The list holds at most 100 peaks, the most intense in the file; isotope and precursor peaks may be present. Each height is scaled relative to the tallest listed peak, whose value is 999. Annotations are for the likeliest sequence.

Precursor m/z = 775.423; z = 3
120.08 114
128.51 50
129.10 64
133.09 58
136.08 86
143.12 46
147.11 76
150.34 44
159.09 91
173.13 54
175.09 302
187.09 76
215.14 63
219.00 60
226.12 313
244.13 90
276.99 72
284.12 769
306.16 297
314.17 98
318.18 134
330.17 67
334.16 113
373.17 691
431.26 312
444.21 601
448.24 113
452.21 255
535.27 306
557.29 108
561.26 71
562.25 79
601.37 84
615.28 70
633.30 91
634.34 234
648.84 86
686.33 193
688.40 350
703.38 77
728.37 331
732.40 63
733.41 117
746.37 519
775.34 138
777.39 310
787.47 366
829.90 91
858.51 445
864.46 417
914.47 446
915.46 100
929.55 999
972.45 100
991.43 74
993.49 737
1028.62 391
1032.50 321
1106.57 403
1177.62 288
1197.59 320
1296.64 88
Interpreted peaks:
147.11: y(1)+ +K
318.18: y(3)+ +GN
431.26: y(4)+ +L
601.37: y(6)+ +AV
688.40: y(7)+ +S
787.47: y(8)+ +V
858.51: y(9)+ +A
929.55: y(10)+ +A
1028.62: y(11)+ +V
215.14: b(2)+ +TL
562.25: b(5)+ +EAM[+15.9949]
633.30: b(6)+ +A
746.37: b(7)+ +L
914.47: b(9)+ +PA
1197.59: b(12)+ +PAD
1296.64: b(13)+ +V
129.10: y(1)-H2O+
244.13: y(2)-NH3+
732.40: y(16)-H2O++
615.28: b(6)-H2O+
728.37: b(7)-H2O+
993.49: b(10)-H2O+
284.12: internal PAD
314.17: internal LEA
452.21: internal PAPAD
Call: TLEAM[+15.9949]ALPAPADVVAAVSAVLGNK
Conf.: secure
PTMs: oxidation on M5
Chemical formula: C102H174N26O33S
Calculated monoisotopic mass: 2323.2457 Da
Protein: Pyruvate dehydrogenase E1 component subunit beta (LOC113496524, A0A7E5VTA1)
Location: 337-360
Species: Trichoplusia ni
Neutral mass: 2323.247 Da
Order taken from the database: T1-L2, E3-M5, P8-A9, P10-D12, A19-V20, G22-N23

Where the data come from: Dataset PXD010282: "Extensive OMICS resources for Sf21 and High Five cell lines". Species listed for the study: Spodoptera frugiperda and Trichoplusia ni. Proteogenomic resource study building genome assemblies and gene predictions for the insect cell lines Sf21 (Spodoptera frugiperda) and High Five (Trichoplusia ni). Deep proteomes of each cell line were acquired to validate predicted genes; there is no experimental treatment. Sample conditions: strain: High Five; material: cells; extract: tryptic peptides, high pH reversed-phase prefractionated; method: MaxQuant Andromeda peak list, HCD FTMS. Cleaved with trypsin. Note that fragments of known charge are reported as if singly charged.